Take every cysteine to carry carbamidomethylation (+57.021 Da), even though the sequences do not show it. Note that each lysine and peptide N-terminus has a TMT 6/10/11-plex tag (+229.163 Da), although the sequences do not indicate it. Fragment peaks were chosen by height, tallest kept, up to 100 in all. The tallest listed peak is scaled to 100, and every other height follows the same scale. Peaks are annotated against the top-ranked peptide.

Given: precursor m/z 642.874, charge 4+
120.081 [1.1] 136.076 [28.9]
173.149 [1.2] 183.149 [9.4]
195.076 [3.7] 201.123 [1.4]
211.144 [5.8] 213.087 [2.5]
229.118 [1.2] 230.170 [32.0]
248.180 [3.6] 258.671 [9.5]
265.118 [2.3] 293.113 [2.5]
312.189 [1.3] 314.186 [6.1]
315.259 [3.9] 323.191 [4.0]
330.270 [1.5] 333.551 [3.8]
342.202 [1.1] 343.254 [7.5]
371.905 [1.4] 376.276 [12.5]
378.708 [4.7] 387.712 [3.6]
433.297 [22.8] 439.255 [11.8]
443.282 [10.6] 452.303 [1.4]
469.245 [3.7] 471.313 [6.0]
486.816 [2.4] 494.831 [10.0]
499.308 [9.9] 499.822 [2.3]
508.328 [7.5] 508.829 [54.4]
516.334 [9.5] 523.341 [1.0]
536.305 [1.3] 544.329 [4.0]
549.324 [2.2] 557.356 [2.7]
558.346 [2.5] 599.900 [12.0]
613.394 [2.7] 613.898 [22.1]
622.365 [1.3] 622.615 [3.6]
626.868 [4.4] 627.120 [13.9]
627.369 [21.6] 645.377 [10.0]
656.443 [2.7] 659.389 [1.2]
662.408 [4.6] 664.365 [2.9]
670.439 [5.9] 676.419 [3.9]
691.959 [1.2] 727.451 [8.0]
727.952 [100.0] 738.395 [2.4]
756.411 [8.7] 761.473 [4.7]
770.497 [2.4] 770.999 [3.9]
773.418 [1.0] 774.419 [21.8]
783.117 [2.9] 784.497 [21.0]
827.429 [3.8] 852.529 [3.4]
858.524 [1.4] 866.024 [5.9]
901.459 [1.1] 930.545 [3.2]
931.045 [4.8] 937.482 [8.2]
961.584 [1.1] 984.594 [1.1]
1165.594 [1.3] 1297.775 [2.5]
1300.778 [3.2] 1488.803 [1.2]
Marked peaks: 376.28 -> y1 +K | 433.30 -> y2 +G | 343.25 -> b1 +L | 471.31 -> b2 +Q | 558.35 -> b3 +S | 659.39 -> b4 +T | 508.83 -> b5++ +K | 557.36 -> b6++ +P | 613.90 -> b7++ +I | 670.44 -> b8++ +I | 727.95 -> b9++ +D | 784.50 -> b10++ +L | 866.02 -> b11++ +Y | 930.55 -> b12++ +E | 516.33 -> y3-CH4SO | 645.38 -> y4-CH4SO | 774.42 -> y5-CH4SO | 937.48 -> y6-CH4SO | 1165.59 -> y8-CH4SO | 499.82 -> b5-H2O++ | 315.26 -> a1 | 626.87 -> parent-CH4SO++++ | 183.15 -> internal PI-CO | 201.12 -> internal ID-CO | 211.14 -> internal PI | 229.12 -> internal ID | 265.12 -> internal YE-CO | 293.11 -> internal YE | 342.20 -> internal IID | 439.26 -> internal PIID | 136.08 -> Imm-Y | 230.17 -> cleaved tag | 931.05 -> b12++ iso1
Peptide call: LQSTKPIIDLYEEM[+15.9949]GK (90%)
Chemical formula: C107[13C]12H197N22[15N]3O34S; Backbone bonds with an ion: 14 of 15; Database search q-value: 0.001; Protein match: UMP-CMP kinase (CMPK1, P30085); Observed mass: 2567.467 Da; Termini: one end was not made by the enzyme; Residues the ladder does not order: E13-M14

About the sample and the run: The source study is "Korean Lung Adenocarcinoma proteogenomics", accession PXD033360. The biological source of the sample is Homo sapiens. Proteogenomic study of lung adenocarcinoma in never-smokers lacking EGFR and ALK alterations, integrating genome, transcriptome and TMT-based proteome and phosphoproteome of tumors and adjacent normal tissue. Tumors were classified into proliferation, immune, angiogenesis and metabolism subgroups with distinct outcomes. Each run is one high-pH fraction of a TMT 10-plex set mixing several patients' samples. Conditions of this sample: material: lung tissue; clinical group: never-smoker lung adenocarcinoma without EGFR or ALK alteration; extract: tryptic peptides, high-pH reversed-phase fraction, global proteome; fraction: 14. The proteins were cleaved with trypsin. Which instrument and fragmentation? Q Exactive and HCD.